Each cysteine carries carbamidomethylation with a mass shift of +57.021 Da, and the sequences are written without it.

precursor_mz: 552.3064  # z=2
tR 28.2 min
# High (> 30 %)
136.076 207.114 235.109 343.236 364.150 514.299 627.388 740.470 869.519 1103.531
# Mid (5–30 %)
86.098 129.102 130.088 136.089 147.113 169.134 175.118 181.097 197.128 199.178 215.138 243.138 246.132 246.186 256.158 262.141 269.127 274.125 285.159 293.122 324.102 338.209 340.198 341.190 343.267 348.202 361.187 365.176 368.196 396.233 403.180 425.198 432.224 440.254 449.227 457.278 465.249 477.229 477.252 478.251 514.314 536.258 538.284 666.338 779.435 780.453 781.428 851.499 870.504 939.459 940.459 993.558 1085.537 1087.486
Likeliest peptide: AYEILGNPVK
Est. probability: 0.99
Monoisotopic mass: 1102.6023 Da
Mass error: -3.6 ppm
Bonds covered: 8 of 9
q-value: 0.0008
Residues the ladder does not order: A1-Y2
Peak labels:
ion	m/z
y1	147.113
y2	246.186
y3	343.236
y4	457.278
y5	514.299
y6	627.388
y7	740.470
y8	869.519
b2	235.109
b3	364.150
b4	477.229
y1-H2O	129.102
y1-NH3	130.088
y4-NH3	440.254
y8-H2O	851.499
b9-NH3	940.459
a2	207.114
internal PV-CO	169.134
internal PV	197.128
internal GNP	269.127
internal LGN	285.159
internal GNPV	368.196
imm L/I	86.098
imm Y	136.076

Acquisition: Derived from Schistosoma haematobium. First in-depth proteomic characterisation of Schistosoma haematobium extracts that interact with the host: adult excretory/secretory products, adult tegument, egg excretory/secretory products and soluble egg antigens. Adult ES, tegument and egg ES were fractionated by OFFGEL electrophoresis into 24 fractions per replicate, while soluble egg antigen samples were digested in solution; numbers of replicates differ between extracts. Sample conditions: run type: fraction series; strain: Egyptian strain; extract: OFFGEL fraction, trypsin digest; fraction: 11. Protein cleavage by trypsin. MS instrument: TripleTOF 5600.